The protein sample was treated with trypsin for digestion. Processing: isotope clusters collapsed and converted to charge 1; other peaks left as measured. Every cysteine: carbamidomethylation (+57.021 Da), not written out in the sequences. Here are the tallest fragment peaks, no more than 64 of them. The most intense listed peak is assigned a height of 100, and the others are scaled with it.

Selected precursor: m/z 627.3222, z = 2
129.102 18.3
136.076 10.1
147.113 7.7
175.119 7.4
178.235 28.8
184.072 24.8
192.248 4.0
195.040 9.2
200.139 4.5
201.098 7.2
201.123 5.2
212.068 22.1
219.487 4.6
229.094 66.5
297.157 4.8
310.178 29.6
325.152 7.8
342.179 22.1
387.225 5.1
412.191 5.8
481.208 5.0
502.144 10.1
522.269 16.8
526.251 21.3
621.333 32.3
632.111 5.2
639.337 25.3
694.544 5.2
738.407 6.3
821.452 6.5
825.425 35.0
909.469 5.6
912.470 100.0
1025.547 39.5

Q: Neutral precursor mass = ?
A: It comes to 1252.630 Da, via (m/z − 1.00728) × 2.

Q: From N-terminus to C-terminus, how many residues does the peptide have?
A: The peptide has 11 residues.

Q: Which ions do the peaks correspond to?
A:
147.113 y1 +K
310.178 y2 +Y
526.251 y4 +SE
639.337 y5 +L
738.407 y6 +V
912.470 y8 +SS
1025.547 y9 +L
229.094 b2 +NN
342.179 b3 +L
129.102 y1-H2O
621.333 y5-H2O
212.068 b2-NH3
325.152 b3-NH3
201.098 a2
201.123 int. LS
387.225 int. LSSV
136.076 imm. Y

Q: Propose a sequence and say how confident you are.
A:
#1 NNLSSVLSEYK 0.99

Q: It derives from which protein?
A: Phosphoribosylformylglycinamidine synthase (LOC113502690, A0A7E5WHE2, Trichoplusia ni), residues 1011 to 1021; number of other genes with the same peptide: 1.

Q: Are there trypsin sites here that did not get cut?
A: None present.

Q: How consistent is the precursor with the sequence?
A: The mass error is -0.1 ppm, as the calculated m/z is 627.3222.

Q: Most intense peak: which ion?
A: m/z 912.470 represents y8, namely the last 8 residues (SSVLSEYK), charge 1+.